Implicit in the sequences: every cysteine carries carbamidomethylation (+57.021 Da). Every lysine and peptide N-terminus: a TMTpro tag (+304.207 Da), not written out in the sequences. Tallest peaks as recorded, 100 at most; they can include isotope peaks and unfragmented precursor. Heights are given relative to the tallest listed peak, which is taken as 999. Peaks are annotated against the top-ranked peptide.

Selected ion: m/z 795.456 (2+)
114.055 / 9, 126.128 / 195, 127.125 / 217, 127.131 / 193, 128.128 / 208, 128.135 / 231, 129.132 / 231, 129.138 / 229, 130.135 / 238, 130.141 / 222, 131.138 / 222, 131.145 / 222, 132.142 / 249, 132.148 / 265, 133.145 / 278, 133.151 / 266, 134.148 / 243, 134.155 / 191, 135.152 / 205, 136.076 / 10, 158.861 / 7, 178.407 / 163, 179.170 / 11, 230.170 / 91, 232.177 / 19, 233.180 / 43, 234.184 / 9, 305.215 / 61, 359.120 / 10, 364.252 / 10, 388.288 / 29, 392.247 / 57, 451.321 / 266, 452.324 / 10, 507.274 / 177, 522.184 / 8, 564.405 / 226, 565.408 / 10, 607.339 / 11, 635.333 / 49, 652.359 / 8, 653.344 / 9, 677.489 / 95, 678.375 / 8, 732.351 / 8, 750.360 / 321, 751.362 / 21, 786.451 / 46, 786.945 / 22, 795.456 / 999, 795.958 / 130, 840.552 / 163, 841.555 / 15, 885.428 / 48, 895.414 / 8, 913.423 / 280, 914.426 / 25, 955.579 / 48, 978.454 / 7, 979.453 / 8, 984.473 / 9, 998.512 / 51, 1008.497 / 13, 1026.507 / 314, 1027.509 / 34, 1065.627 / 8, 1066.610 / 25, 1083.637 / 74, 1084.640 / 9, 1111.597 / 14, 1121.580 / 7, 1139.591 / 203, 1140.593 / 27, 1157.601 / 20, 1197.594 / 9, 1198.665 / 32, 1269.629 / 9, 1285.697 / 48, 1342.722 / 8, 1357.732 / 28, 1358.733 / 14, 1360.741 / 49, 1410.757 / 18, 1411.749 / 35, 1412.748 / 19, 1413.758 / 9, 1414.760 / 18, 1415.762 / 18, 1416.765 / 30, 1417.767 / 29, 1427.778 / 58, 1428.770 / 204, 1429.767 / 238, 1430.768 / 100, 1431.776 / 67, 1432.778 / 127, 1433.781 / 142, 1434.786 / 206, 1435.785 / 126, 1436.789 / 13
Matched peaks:
451.321 → y1 +K
564.405 → y2 +L
677.489 → y3 +I
840.552 → y4 +Y
955.579 → y5 +D
1083.637 → y6 +Q
1198.665 → y7 +D
392.247 → b1 +S
507.274 → b2 +D
635.333 → b3 +Q
750.360 → b4 +D
913.423 → b5 +Y
1026.507 → b6 +I
1139.591 → b7 +L
1065.627 → y6-18
1066.610 → y6-17
732.351 → b4-18
895.414 → b5-18
1008.497 → b6-18
1121.580 → b7-18
364.252 → a1
607.339 → a3
885.428 → a5
998.512 → a6
1111.597 → a7
786.451 → precursor-18(2+)
795.456 → precursor(2+)
359.120 → internal-DQD
522.184 → internal-DQDY
136.076 → imm Y
305.215 → cleaved tag
126.128 → reporter
127.125 → reporter
127.131 → reporter
128.128 → reporter
128.135 → reporter
129.132 → reporter
129.138 → reporter
130.135 → reporter
130.141 → reporter
131.138 → reporter
131.145 → reporter
132.142 → reporter
132.148 → reporter
133.145 → reporter
133.151 → reporter
134.148 → reporter
134.155 → reporter
135.152 → reporter
452.324 → y1 iso1
565.408 → y2 iso1
751.362 → b4 iso1
795.958 → precursor(2+) iso1
841.555 → y4 iso1
914.426 → b5 iso1
1027.509 → b6 iso1
1084.640 → y6 iso1
1140.593 → b7 iso1
Best match: SDQDYILK [99%]
Modified residues: only the fixed ones
Formula: C59[13C]14H118N12[15N]4O22
Matched intensity: 79%
Cleavages seen: 7 of 7
Observed mass: 1588.897 Da

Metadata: The sample was sourced from Homo sapiens. The study tests whether degrading MDM2 (KTX-049, KT-253) activates p53 more potently than inhibiting it (DS-3032) in Merkel cell carcinoma. In this dataset, virus-positive MCC cell lines MKL-1 and WaGa were treated in triplicate with DMSO, KTX-049 or DS-3032 for 1 or 24 h. Their proteomes were profiled by TMT multiplexing, with each run being one fraction of a cell-line plex. The digesting enzyme was trypsin. Instrument: Orbitrap Fusion Lumos (fragmentation by HCD).